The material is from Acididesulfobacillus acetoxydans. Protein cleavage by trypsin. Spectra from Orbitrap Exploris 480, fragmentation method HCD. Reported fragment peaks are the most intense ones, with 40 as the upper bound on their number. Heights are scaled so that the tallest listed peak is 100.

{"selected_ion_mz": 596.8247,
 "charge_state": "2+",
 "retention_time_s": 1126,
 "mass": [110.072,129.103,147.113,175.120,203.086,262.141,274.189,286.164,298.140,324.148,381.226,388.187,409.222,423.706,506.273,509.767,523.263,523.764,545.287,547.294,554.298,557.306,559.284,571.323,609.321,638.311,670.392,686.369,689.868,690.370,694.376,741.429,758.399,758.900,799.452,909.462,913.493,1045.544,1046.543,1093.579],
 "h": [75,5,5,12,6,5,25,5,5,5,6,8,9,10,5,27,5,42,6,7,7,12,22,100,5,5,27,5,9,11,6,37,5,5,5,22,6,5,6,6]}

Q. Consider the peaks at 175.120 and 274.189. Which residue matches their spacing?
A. The residue mass of valine (V) is 99.068, which matches the gap of 99.069.

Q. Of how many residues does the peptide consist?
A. Length: 12 residues.

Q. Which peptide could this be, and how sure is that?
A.
- VSAGHAVPAEVR (90%)

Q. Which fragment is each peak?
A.
- H immonium, 110.072
- y1+, 175.120
- y2+, 274.189
- int PAE, 298.140
- b11++, 509.767
- b6+, 523.263
- y11++, 547.294
- y5-NH3+, 554.298
- y5+, 571.323
- y6+, 670.392
- y7+, 741.429
- y11+, 1093.579

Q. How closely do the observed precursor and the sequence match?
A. Referenced to the computed m/z of 596.8253, the error is -1.0 ppm.

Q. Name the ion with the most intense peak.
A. It is y5+ at m/z 571.323: the last 5 residues (PAEVR), charge 1+.